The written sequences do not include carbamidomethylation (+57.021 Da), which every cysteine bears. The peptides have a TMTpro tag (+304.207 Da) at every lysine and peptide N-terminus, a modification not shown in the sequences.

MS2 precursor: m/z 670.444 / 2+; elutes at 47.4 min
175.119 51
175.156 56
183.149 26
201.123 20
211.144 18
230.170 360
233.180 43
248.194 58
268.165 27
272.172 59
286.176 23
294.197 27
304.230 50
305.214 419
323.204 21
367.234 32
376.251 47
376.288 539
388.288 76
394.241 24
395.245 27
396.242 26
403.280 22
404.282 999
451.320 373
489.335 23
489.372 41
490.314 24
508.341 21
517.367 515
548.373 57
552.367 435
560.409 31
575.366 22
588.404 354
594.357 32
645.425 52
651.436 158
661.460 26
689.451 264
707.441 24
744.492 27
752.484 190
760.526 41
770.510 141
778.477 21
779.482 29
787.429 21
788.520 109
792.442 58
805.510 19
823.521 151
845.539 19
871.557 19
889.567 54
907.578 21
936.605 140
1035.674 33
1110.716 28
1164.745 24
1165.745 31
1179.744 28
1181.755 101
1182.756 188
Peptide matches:
  VLATVTK | 0.98
Mods: only the fixed ones | Explained intensity: 73% | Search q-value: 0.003 | Observed mass: 1338.873 Da | Stretches of unproven order: none
Identified fragments:
b1 404.282
a1 376.288
b2 517.367
y2 552.367
whole tag 305.214
y1 451.320
b3 588.404
b4 689.451
y4 752.484
y3 651.436
y5 823.521
b5-H2O 770.510
y6 936.605
b5 788.520
b6 889.567
a2 489.372
a5 760.526
a3 560.409
int LAT-H2O 268.165
a4 661.460
int LAT 286.176
int TV 201.123
y5-H2O 805.510
b6-H2O 871.557

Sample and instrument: Derived from Rattus norvegicus. Recorded for this sample: material: whole brain. Digestion protease: trypsin. Instrument: Orbitrap Fusion; fragmentation: HCD.